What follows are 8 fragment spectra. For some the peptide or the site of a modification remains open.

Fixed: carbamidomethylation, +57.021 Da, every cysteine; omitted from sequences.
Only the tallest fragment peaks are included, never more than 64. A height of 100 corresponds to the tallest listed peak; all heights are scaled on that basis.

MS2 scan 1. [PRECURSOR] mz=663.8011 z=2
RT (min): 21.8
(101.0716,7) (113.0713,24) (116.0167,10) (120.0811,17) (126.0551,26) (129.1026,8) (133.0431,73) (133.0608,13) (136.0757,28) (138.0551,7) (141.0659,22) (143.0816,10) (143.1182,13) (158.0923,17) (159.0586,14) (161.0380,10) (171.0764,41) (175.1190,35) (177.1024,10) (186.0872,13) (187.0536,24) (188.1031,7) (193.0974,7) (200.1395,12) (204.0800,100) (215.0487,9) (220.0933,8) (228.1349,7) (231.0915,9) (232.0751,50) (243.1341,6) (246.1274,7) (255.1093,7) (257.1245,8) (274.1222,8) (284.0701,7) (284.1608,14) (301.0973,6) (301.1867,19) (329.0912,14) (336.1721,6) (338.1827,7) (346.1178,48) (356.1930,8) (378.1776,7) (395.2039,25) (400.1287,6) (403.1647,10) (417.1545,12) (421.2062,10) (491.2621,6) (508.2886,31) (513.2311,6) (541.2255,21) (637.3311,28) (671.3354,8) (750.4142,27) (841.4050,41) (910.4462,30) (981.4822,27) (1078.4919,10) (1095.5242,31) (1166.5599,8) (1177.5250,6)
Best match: CANACIEIGYR 99%
Ions assigned:
(101.0716,7) [unknown] (113.0713,24) [unknown] (116.0167,10) [unknown] (120.0811,17) [unknown] (126.0551,26) [unknown] (129.1026,8) [unknown] (133.0431,73) [a1] (133.0608,13) [unknown] (136.0757,28) [imm Y] (138.0551,7) [unknown] (141.0659,22) [unknown] (143.0816,10) [unknown] (143.1182,13) [unknown] (158.0923,17) [y1-17] (159.0586,14) [unknown] (161.0380,10) [unknown] (171.0764,41) [unknown] (175.1190,35) [y1] (177.1024,10) [unknown] (186.0872,13) [int AN] (187.0536,24) [unknown] (188.1031,7) [unknown] (193.0974,7) [unknown] (200.1395,12) [unknown] (204.0800,100) [a2] (215.0487,9) [unknown] (220.0933,8) [unknown] (228.1349,7) [unknown] (231.0915,9) [unknown] (232.0751,50) [b2] (243.1341,6) [int IE] (246.1274,7) [int CI-28] (255.1093,7) [unknown] (257.1245,8) [int ANA] (274.1222,8) [int CI] (284.0701,7) [unknown] (284.1608,14) [unknown] (301.0973,6) [unknown] (301.1867,19) [unknown] (329.0912,14) [b3-17] (336.1721,6) [unknown] (338.1827,7) [y2] (346.1178,48) [b3] (356.1930,8) [unknown] (378.1776,7) [y3-17] (395.2039,25) [y3] (400.1287,6) [b4-17] (403.1647,10) [int CIE] (417.1545,12) [b4] (421.2062,10) [unknown] (491.2621,6) [y4-17] (508.2886,31) [y4] (513.2311,6) [unknown] (541.2255,21) [unknown] (637.3311,28) [y5] (671.3354,8) [unknown] (750.4142,27) [y6] (841.4050,41) [unknown] (910.4462,30) [y7] (981.4822,27) [y8] (1078.4919,10) [y9-17] (1095.5242,31) [y9] (1166.5599,8) [y10] (1177.5250,6) [unknown]

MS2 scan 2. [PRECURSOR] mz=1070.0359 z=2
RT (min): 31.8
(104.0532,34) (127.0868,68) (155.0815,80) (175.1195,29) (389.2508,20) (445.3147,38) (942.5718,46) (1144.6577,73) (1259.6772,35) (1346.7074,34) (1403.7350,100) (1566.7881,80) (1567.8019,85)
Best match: GPMSSLYGSDAMGGVINIITR 90%
Ions assigned:
(104.0532,34) [imm M] (127.0868,68) [a2] (155.0815,80) [b2] (175.1195,29) [y1] (389.2508,20) [y3] (445.3147,38) [unknown] (942.5718,46) [y9] (1144.6577,73) [y11] (1259.6772,35) [y12] (1346.7074,34) [y13] (1403.7350,100) [y14] (1566.7881,80) [y15] (1567.8019,85) [y15 iso1]

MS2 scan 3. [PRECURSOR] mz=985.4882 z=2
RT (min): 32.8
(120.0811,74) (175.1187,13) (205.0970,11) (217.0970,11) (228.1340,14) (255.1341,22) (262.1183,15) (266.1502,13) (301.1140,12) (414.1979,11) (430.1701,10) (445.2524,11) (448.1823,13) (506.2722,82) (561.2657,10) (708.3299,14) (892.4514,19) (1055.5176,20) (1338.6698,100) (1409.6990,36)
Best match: DAFGGLAPSVYALSDSPFR 90%
Ions assigned:
(120.0811,74) [imm F] (175.1187,13) [y1] (205.0970,11) [int FG] (217.0970,11) [unknown] (228.1340,14) [int GGL] (255.1341,22) [unknown] (262.1183,15) [int FGG] (266.1502,13) [unknown] (301.1140,12) [unknown] (414.1979,11) [unknown] (430.1701,10) [b5-18] (445.2524,11) [unknown] (448.1823,13) [b5] (506.2722,82) [y4] (561.2657,10) [b6] (708.3299,14) [y6] (892.4514,19) [y8] (1055.5176,20) [y9] (1338.6698,100) [y12] (1409.6990,36) [y13]

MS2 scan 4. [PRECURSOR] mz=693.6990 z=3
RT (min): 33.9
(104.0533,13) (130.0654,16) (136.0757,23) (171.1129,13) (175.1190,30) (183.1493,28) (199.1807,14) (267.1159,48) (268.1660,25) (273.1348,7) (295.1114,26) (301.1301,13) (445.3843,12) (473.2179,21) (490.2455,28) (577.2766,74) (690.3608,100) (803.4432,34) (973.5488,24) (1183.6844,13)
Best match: MYVNWTTPIGLIISPSMR 90%
Ions assigned:
(104.0533,13) [imm M] (130.0654,16) [unknown] (136.0757,23) [imm Y] (171.1129,13) [int IG] (175.1190,30) [y1] (183.1493,28) [unknown] (199.1807,14) [unknown] (267.1159,48) [a2] (268.1660,25) [int PIG] (273.1348,7) [int NW-28] (295.1114,26) [b2] (301.1301,13) [int NW] (445.3843,12) [unknown] (473.2179,21) [y4-17] (490.2455,28) [y4] (577.2766,74) [y5] (690.3608,100) [y6] (803.4432,34) [y7] (973.5488,24) [y9] (1183.6844,13) [y11]

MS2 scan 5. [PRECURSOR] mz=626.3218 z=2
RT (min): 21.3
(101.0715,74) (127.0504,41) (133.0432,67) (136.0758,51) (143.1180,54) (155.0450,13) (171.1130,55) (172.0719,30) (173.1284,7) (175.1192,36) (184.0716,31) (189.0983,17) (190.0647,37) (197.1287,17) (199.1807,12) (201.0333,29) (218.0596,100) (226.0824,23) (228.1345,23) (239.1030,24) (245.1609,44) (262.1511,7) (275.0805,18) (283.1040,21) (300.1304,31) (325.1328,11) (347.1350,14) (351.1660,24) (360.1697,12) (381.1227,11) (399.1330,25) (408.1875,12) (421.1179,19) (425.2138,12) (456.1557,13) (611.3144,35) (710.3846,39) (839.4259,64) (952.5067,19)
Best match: GNQIEVSVYSR 99%
Ions assigned:
(101.0715,74) [imm Q] (127.0504,41) [unknown] (133.0432,67) [unknown] (136.0758,51) [imm Y] (143.1180,54) [unknown] (155.0450,13) [b2-17] (171.1130,55) [unknown] (172.0719,30) [b2] (173.1284,7) [unknown] (175.1192,36) [y1] (184.0716,31) [unknown] (189.0983,17) [unknown] (190.0647,37) [unknown] (197.1287,17) [unknown] (199.1807,12) [unknown] (201.0333,29) [unknown] (218.0596,100) [unknown] (226.0824,23) [unknown] (228.1345,23) [unknown] (239.1030,24) [unknown] (245.1609,44) [unknown] (262.1511,7) [y2] (275.0805,18) [unknown] (283.1040,21) [b3-17] (300.1304,31) [b3] (325.1328,11) [unknown] (347.1350,14) [unknown] (351.1660,24) [unknown] (360.1697,12) [unknown] (381.1227,11) [unknown] (399.1330,25) [unknown] (408.1875,12) [y3-17] (421.1179,19) [unknown] (425.2138,12) [y3] (456.1557,13) [unknown] (611.3144,35) [y5] (710.3846,39) [y6] (839.4259,64) [y7] (952.5067,19) [y8]

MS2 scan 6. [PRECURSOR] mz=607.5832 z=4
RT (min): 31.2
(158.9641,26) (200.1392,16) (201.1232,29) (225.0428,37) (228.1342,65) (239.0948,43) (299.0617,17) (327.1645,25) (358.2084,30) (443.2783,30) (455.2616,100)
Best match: INLVNTFSHYITGALTQVPPGGK 60%; something unlisted 40%
Ions assigned:
(158.9641,26) [unknown] (200.1392,16) [a2] (201.1232,29) [unknown] (225.0428,37) [unknown] (228.1342,65) [b2] (239.0948,43) [unknown] (299.0617,17) [unknown] (327.1645,25) [unknown] (358.2084,30) [y4] (443.2783,30) [unknown] (455.2616,100) [y5]

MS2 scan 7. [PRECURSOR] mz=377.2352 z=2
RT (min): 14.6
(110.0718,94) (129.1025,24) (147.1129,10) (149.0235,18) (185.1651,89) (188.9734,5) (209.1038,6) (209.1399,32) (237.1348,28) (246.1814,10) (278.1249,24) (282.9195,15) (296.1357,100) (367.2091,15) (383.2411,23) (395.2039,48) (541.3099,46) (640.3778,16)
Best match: LVSAHVK 99%
Ions assigned:
(110.0718,94) [imm H] (129.1025,24) [y1-18] (147.1129,10) [y1] (149.0235,18) [unknown] (185.1651,89) [a2] (188.9734,5) [unknown] (209.1038,6) [int AH] (209.1399,32) [int HV-28] (237.1348,28) [int HV] (246.1814,10) [y2] (278.1249,24) [int SAH-18] (282.9195,15) [unknown] (296.1357,100) [int SAH] (367.2091,15) [unknown] (383.2411,23) [y3] (395.2039,48) [int VSAH] (541.3099,46) [y5] (640.3778,16) [y6]

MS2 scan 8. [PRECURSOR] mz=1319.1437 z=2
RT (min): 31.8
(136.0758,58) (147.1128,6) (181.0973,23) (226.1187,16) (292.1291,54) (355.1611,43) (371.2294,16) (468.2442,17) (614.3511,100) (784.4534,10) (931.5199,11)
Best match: YQVSGDNTELTFTSYFGIPQEIK 60%; something unlisted 40%
Ions assigned:
(136.0758,58) [imm Y] (147.1128,6) [y1] (181.0973,23) [unknown] (226.1187,16) [int PQ] (292.1291,54) [b2] (355.1611,43) [int PQE] (371.2294,16) [y3-18] (468.2442,17) [int IPQE] (614.3511,100) [y5] (784.4534,10) [y7] (931.5199,11) [y8]

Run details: Protease for the digest: trypsin. Note that the instrument was Q Exactive.